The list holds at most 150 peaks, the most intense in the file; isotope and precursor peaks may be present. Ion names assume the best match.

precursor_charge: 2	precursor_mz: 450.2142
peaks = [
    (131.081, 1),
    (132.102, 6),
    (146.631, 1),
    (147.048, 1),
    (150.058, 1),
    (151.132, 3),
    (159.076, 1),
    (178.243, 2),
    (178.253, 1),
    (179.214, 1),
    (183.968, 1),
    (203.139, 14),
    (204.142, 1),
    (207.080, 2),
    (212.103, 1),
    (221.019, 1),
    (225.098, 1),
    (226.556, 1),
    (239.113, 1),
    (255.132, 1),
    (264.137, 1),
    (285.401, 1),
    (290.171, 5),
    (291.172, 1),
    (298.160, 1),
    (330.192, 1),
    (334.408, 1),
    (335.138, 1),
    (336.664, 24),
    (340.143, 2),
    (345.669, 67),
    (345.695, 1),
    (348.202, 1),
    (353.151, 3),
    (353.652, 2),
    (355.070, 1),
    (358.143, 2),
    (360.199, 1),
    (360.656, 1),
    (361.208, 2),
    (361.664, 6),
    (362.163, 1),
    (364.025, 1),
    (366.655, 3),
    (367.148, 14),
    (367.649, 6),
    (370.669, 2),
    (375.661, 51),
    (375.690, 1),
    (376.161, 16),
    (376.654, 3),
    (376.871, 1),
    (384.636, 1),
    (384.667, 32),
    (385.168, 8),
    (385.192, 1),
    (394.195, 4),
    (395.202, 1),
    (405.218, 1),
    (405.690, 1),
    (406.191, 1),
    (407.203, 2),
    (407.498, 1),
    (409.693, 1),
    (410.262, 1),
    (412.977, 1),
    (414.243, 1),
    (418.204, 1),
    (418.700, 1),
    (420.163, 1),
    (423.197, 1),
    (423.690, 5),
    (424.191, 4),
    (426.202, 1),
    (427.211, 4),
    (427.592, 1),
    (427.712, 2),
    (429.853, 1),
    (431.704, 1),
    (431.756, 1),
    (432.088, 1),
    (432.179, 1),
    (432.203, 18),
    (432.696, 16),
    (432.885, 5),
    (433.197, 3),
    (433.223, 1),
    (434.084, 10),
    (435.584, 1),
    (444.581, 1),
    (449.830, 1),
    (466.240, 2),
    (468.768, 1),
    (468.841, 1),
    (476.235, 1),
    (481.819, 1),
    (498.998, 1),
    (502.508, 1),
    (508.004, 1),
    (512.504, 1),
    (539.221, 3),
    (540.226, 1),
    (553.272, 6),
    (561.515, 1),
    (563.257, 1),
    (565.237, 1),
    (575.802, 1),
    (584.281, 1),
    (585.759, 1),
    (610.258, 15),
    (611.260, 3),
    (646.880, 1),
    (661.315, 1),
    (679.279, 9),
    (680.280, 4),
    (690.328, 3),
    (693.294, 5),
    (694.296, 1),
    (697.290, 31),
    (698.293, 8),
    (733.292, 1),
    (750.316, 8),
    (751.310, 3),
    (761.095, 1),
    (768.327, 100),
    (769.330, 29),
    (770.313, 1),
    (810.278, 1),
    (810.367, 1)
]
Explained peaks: 768.327 = b8; 375.661 = b8-H2O^2; 384.667 = b8^2; 697.290 = b7; 769.330 = b8 iso1; 376.161 = b8-H2O^2 iso1; 610.258 = b6; 203.139 = y2; 679.279 = b7-H2O; 385.168 = b8^2 iso1; 698.293 = b7 iso1; 750.316 = b8-H2O; 132.102 = y1; 290.171 = y3; 680.280 = b7-H2O iso1; 611.260 = b6 iso1; 539.221 = b5; 361.208 = y4; 340.143 = b7-H2O^2; 159.076 = internal AS; 661.315 = y7; 239.113 = b2; 131.081 = internal AS-CO; 291.172 = y3 iso1; 204.142 = y2 iso1; 540.226 = b5 iso1; 476.235 = y5
Putative IDs:
  THANDASAL (0.99)
Modifications: none
Chemical formula: C36H58N12O15
Share of listed intensity explained: 56%
Cleavages seen: 6 of 8
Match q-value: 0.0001
Source protein: Exportin-2 (CSE1L, P55060)
Protein's organism: Homo sapiens
Stretches of unproven order: T1-H2, A3-N4

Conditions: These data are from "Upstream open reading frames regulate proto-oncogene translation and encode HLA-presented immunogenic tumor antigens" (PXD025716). In terms of species, the sample is from Homo sapiens. Experimental condition: material: CD34-enriched hematopoietic progenitor cells from mobilized blood; clinical group: benign (no hematological malignancy); extract: HLA class I peptides (W6/32 immunoaffinity); method: nano-LC-MS/MS, Orbitrap Fusion Lumos, CID, positive. Peptides analyzed as is, no protease digest. Dissociation method: CID.